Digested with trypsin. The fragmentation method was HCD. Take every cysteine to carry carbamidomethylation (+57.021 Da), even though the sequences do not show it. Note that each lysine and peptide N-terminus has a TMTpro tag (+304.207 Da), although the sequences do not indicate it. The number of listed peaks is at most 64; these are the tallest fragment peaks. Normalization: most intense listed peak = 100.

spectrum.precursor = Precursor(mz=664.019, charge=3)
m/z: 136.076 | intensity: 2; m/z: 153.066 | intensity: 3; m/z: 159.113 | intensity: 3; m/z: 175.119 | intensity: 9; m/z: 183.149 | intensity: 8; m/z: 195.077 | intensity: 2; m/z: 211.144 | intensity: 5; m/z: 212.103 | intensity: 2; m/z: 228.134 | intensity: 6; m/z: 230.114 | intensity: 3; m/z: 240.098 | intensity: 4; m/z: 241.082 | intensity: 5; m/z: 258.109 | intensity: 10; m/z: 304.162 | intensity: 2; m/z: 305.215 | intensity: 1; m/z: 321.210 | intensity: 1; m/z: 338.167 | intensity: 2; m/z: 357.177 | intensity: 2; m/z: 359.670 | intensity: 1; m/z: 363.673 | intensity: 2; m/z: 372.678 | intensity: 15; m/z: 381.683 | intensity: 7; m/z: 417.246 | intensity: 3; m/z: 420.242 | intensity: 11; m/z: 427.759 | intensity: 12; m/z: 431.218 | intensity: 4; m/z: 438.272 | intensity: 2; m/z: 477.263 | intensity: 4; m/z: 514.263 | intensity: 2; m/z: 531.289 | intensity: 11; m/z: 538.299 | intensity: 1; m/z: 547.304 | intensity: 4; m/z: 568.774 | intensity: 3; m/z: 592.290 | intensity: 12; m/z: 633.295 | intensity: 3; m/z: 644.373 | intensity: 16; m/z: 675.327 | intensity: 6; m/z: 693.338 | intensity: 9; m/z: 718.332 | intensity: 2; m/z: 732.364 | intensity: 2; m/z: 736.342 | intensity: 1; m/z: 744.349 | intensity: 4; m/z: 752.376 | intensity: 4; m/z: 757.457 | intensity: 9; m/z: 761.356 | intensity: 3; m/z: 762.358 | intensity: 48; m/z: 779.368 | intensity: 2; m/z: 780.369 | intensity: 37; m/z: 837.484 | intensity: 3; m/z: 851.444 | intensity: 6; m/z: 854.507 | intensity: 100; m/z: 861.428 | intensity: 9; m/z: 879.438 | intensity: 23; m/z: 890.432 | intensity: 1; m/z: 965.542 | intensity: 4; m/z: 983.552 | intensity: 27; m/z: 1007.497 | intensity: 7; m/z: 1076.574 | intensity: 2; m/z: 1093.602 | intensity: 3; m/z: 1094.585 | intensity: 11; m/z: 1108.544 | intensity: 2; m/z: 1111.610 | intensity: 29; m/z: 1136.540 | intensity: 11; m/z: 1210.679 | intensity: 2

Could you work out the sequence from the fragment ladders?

Charge 3+ and m/z 664.019 put the neutral mass of the precursor at 1989.035 Da.

Reading from the C-terminal end, the y series starts at water plus a proton (19.018):
y1 175.119: +156.101 = R
y2 304.162: +129.043 = E
y3 417.246: +113.084 = L/I
y4 531.289: +114.043 = N
y5 644.373: +113.084 = L/I
y6 757.457: +113.084 = L/I
y7 854.507: +97.050 = P
y8 983.552: +129.045 = E
y9 1111.610: +128.058 = Q
y10 1210.679: +99.069 = V
Remaining mass between the last y ion and MH+: 779.36 = residues not identified by this step

Reading the b ions from the N-terminus, with a proton (1.007) as the start:
b1 420.242: +419.235 = maybe D, after taking off the terminal +304.21
b2 477.263: +57.021 = G
b3 592.290: +115.027 = D
b4 693.338: +101.048 = T
b5 780.369: +87.031 = S
b6 879.438: +99.069 = V
b7 1007.497: +128.059 = Q
b8 1136.540: +129.043 = E

What the steps support is {419.235}GDTSVQEPLLNLER; they leave the rest open. Read L as L or I.

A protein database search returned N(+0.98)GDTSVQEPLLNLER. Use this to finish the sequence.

419.235 Da is (+304.21)-N(+0.98), whose residues add up to 419.234.
The peptide's calculated mass is 1989.034 Da.

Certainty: confident
Marked peaks: 175.119: y1, 183.149: PL-CO internal, 211.144: PL internal, 228.134: VQ internal, 230.114: QE-CO internal, 240.098: QE-H2O internal, 258.109: QE internal, 304.162: y2, 305.215: tag ion, 357.177: VQE internal, 417.246: y3, 420.242: b1, 427.759: y7++, 438.272: PLLN internal, 477.263: b2, 514.263: y4-NH3, 531.289: y4, 547.304: y9-H2O++, 592.290: b3, 644.373: y5, 675.327: b4-H2O, 693.338: b4, 752.376: a5, 757.457: y6, 762.358: b5-H2O, 780.369: b5, 837.484: y7-NH3, 851.444: a6, 854.507: y7, 861.428: b6-H2O, 879.438: b6, 965.542: y8-H2O, 983.552: y8, 1007.497: b7, 1093.602: y9-H2O, 1094.585: y9-NH3, 1108.544: a8, 1111.610: y9, 1136.540: b8, 1210.679: y10